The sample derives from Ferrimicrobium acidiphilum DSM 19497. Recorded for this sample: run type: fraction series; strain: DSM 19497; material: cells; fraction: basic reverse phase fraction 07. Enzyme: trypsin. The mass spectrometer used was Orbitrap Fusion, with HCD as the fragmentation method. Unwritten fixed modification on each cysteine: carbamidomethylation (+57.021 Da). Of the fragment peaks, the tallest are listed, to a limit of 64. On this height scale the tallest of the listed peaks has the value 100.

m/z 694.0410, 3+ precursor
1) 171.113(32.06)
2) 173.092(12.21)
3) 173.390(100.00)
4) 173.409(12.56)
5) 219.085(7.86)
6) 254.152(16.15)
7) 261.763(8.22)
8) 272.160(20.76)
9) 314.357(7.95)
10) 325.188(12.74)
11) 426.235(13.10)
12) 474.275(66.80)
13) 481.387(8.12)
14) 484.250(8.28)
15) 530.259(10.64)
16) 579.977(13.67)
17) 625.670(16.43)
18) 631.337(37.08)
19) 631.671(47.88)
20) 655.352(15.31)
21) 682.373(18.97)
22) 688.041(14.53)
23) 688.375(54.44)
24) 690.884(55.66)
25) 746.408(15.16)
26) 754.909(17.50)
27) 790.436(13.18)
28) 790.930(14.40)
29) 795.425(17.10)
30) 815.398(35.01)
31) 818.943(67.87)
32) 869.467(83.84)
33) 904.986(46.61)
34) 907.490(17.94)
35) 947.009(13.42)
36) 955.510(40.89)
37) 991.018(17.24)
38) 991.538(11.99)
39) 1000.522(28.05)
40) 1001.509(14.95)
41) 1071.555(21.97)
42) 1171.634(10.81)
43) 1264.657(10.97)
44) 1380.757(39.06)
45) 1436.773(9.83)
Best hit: VATATGAQPIVAGKPEDPMVK
Confidence: near certain, 99%
Other possibilities: none in contention
Modified residues: none | Chemical formula: C91H154N24O29S | Monoisotopic mass: 2079.1034 Da | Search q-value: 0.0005 | Protein: Putative hydrolase YutF (yutF, A0A0D8FXI2) | Protein positions: 168-188 | Species: Ferrimicrobium acidiphilum | Observed mass: 2079.101 Da | Order not shown by the fragments: P9-V11, G13-K14, P15-E16, P18-K21
Peak annotations: b2 (171.113); AT internal (173.092); b3-H2O (254.152); b3 (272.160); b4-H2O (325.188); b5-H2O (426.235); y4 (474.275); y13-NH3 2+ (682.373); precursor-H2O 3+ (688.041); precursor-NH3 3+ (688.375); y13 2+ (690.884); b16 2+ (746.408); y14 2+ (754.909); y15 2+ (790.436); y15 2+ 13C (790.930); y7 (815.398); y16 2+ (818.943); y17 2+ (869.467); y18 2+ (904.986); y19 2+ (955.510); y20 2+ (991.018); y9 (1000.522); y10 (1071.555); y13 (1380.757)